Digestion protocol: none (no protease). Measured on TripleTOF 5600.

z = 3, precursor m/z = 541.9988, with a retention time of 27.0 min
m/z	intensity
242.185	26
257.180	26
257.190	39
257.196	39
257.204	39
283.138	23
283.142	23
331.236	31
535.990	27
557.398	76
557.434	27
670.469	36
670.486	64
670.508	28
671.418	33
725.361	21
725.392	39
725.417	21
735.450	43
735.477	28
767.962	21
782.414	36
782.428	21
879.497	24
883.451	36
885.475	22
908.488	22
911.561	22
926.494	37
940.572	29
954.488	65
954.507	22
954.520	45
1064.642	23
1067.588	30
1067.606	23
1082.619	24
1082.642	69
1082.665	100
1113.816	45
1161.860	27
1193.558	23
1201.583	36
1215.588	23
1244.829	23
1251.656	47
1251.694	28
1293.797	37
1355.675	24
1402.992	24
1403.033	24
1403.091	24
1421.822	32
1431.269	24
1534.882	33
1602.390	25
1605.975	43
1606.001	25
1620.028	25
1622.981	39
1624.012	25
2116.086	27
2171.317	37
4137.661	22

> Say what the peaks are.
331.236 [y3] | 557.398 [y5] | 670.486 [y6] | 671.418 [y14++] | 735.450 [y16++] | 283.142 [b4] | 725.392 [b9] | 782.414 [b10] | 883.451 [b11] | 954.507 [b12] | 1067.588 [b13] | 1421.822 [b16] | 767.962 [b17++] | 535.990 [precursor-H2O+++]

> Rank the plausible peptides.
1. GPGAAKSGVGTALLLKLA (99%)

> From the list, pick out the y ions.
y3, y5, y6, y14 and y16.